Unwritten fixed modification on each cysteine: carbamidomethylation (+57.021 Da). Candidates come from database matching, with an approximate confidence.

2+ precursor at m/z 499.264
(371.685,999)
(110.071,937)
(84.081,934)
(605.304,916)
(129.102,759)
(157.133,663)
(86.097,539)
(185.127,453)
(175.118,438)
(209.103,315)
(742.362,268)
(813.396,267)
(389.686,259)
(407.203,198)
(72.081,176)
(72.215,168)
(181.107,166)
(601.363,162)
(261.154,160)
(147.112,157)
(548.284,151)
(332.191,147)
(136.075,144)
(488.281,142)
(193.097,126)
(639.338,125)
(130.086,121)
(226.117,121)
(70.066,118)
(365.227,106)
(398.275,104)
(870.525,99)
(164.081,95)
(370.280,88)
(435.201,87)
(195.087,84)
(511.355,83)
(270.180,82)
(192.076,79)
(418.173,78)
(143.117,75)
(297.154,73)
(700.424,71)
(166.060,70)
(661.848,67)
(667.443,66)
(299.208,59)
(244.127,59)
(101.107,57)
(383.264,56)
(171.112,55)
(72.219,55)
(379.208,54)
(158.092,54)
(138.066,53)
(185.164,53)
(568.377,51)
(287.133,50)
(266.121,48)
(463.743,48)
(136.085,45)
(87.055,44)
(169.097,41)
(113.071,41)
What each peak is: y1 = 175.12 | y3 = 435.20 | y4 = 548.28 | y5 = 605.30 | y6 = 742.36 | y6(2+) = 371.69 | y7 = 813.40 | y7(2+) = 407.20 | y8(2+) = 463.74 | b2 = 185.13 | y1-17 = 158.09 | y2-17 = 287.13 | y3-17 = 418.17 | a2 = 157.13 | int. GL-28 = 143.12 | int. GL = 171.11 | int. AH-28 = 181.11 | int. HG = 195.09 | int. AH = 209.10 | int. AHG = 266.12 | int. LAHG = 379.21 | L/I immonium = 86.10 | H immonium = 110.07
What it could be:
  ALAHGLMER, probability 99%
Monoisotopic mass: 996.5175 Da | Intensity explained: 56% | Cleavages seen: 7 of 8 | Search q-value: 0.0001 | Protein's organism: Nitrospira moscoviensis | Residues the ladder does not order: M7-E8
Probably co-isolated: KGLVIGVANK, charge 2, m/z 499.82; its peaks: y1 = 147.11 | y2 = 261.15 | b3 = 299.21 | y3 = 332.19 | b4 = 398.28 | y5 = 488.28 | b5 = 511.36 | b6 = 568.38 | y6 = 601.36 | b7 = 667.44

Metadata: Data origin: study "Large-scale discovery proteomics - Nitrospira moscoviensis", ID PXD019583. Organism: Nitrospira moscoviensis. Sample conditions: run type: fraction series; strain: M-1; genome: NZ_CP011801.1; material: cells; medium: NOB mineral salts medium with nitrite; setting: membrane bioreactor, steady state; extract: soluble protein fraction, high pH reversed-phase fractionated; fraction: high pH fraction 4. Enzymatic digestion was performed using trypsin. Instrument used: Q Exactive.